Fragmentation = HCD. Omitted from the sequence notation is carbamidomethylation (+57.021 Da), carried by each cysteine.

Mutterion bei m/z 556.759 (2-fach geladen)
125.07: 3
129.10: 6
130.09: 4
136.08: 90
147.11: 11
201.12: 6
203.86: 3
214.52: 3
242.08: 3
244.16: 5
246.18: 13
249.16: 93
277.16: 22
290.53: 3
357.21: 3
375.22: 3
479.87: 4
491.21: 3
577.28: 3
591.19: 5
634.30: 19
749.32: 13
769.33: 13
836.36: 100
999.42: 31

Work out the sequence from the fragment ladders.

From precursor m/z 556.759 and charge 2+, the neutral mass comes to 1111.503 Da.

y ions read from the C-terminal end; the starting point is water plus a proton (19.018):
y1 147.11: +128.09 = K
y2 246.18: +99.07 = V
y3 375.22: +129.04 = E
y5 577.28: +202.06 = a gap, perhaps A + M, or D + S
y6 634.30: +57.02 = G
y7 749.32: +115.02 = D
y8 836.36: +87.04 = S
y9 999.42: +163.06 = Y
Delta mass, final y ion to intact peptide (MH+): 113.09 = L/I

Result: LYSDG{202.06}EVK, incomplete where a mass is shown. Read L as L or I.

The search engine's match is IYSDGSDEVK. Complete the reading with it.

- SD: calculated 202.059, observed 202.06
Whole peptide: calculated 1111.503 Da, measured 1111.503.

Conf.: very high, 99%
Ion assignments: {"y1-H2O": 129.10, "y1-NH3": 130.09, "Y immonium": 136.08, "y1": 147.11, "y2": 246.18, "a2": 249.16, "b2": 277.16, "y3-H2O": 357.21, "y3": 375.22, "y9-H2O^2+": 491.21, "y5": 577.28, "y6": 634.30, "y7": 749.32, "y8": 836.36, "y9": 999.42}